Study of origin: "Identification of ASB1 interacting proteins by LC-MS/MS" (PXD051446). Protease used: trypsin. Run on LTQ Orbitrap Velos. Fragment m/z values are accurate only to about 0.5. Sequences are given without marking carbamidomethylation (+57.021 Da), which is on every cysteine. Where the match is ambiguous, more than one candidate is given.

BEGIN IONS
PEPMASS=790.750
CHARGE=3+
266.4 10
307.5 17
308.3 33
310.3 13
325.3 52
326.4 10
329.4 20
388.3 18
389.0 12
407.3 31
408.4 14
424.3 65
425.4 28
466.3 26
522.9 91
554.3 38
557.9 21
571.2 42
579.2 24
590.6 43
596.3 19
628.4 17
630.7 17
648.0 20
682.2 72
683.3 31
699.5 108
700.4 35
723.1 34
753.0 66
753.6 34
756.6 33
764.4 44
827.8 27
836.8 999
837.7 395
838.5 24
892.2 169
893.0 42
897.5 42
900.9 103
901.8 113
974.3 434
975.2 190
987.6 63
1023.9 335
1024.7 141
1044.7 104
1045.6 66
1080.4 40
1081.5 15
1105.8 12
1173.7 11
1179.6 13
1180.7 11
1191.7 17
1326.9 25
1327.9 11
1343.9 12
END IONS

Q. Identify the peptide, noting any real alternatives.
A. NPIVFQPPSQAFPGDPVLHPGR 0.99

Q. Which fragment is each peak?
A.
m/z 329.4: y3
m/z 466.3: y4
m/z 579.2: y5
m/z 1044.7: y10
m/z 522.9: y10^2+
m/z 1191.7: y11
m/z 836.8: y16^2+
m/z 900.9: y17^2+
m/z 974.3: y18^2+
m/z 1023.9: y19^2+
m/z 1080.4: y20^2+
m/z 753.0: y21^3+
m/z 325.3: b3
m/z 424.3: b4
m/z 571.2: b5
m/z 699.5: b6
m/z 1179.6: b11
m/z 590.6: b11^2+
m/z 1326.9: b12
m/z 308.3: b3-NH3
m/z 407.3: b4-NH3
m/z 554.3: b5-NH3
m/z 700.4: b6 isotope
m/z 1045.6: y10 isotope
m/z 1180.7: b11 isotope
m/z 1327.9: b12 isotope

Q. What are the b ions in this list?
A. b3, b4, b5, b6, b11 and b12.

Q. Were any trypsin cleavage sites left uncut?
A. There are none.

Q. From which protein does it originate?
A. Stabilizer of axonemal microtubules 4 (Saxo4, Q148A4), residues 214 to 235.

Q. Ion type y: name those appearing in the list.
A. y3, y4, y5, y10, y11, y16, y17, y18, y19, y20 and y21.